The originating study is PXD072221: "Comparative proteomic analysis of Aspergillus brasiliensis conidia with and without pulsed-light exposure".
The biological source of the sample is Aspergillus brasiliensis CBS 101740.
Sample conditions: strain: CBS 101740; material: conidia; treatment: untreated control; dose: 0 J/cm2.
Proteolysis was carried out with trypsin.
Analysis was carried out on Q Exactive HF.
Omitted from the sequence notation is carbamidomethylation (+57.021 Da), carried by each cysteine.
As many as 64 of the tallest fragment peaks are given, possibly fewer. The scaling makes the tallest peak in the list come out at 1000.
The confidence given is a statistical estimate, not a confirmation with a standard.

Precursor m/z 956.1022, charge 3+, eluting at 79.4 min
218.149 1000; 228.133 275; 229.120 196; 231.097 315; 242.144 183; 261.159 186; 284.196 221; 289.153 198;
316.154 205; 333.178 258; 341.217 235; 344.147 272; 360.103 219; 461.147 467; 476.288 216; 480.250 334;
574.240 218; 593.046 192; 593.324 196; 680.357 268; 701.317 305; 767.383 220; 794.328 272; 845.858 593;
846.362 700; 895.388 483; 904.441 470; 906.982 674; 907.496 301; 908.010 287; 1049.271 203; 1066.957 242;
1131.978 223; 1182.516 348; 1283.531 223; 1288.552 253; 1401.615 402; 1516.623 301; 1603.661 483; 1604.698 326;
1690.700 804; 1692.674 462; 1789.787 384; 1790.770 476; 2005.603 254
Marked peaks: y2 218.149; int(TE) 231.097; int(IF) 261.159; b3 284.196; y3-NH3 316.154; y3 333.178; b4 341.217; int(EDD) 360.103; int(TEDD) 461.147; y4 480.250; y5 593.324; y6 680.357; y13²⁺ 701.317; y7 767.383; y16²⁺ 845.858; y16²⁺ M+1 846.362; y17²⁺ 895.388; y8 904.441; y20²⁺ 1066.957; y24-NH3²⁺ 1283.531; y12 1288.552; y13 1401.615; y14 1516.623; y15 1603.661; y16 1690.700; y17 1789.787
Top candidate: GILGYTEDDIVSSDLN(-nh3)GDDHSSIFDAK (more likely than not, 70%)